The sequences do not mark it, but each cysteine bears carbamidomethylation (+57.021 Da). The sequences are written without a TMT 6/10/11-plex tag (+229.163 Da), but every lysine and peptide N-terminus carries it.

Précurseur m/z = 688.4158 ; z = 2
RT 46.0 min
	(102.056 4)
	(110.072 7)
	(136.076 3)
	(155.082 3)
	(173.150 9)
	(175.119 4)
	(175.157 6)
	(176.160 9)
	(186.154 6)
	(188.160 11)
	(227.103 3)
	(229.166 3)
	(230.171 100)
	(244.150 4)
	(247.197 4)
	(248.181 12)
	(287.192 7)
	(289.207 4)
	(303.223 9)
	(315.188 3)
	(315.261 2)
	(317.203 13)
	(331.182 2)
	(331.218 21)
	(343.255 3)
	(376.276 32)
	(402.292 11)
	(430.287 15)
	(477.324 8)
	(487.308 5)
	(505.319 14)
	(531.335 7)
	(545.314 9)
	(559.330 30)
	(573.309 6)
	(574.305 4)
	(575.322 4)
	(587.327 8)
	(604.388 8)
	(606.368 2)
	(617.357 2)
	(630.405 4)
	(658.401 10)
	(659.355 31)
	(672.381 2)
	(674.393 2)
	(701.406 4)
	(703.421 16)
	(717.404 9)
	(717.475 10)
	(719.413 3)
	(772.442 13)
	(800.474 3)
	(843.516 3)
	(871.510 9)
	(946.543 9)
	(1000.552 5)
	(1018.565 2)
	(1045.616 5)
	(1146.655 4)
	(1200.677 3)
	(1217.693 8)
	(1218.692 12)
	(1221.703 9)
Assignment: TVGGDLVEK (99%)
Monoisotopic mass: 1374.8124 Da
Precursor mass error: +3.4 ppm
Intensity explained: 51%
Cleavages seen: 7 of 8
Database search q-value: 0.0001
Protein match: Phenylalanine--tRNA ligase, mitochondrial (Fars2, Q99M01)
Residues: 387-395
Order taken from the database: G4-D5
Identified fragments: y1 at 376.276; y2 at 505.319; y3 at 604.388; y4 at 717.475; y7 at 946.543; y8 at 1045.616; b1 at 331.218; b2 at 430.287; b3 at 487.308; b5 at 659.355; b6 at 772.442; b7 at 871.510; b8 at 1000.552; a1 at 303.223; a2 at 402.292; a7 at 843.516; imm. E at 102.056; whole tag at 230.171

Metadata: Species of origin: Mus musculus. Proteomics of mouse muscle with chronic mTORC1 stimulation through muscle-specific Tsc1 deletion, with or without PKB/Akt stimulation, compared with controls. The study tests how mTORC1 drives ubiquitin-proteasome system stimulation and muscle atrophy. Digest: trypsin. MS used: Q Exactive HF.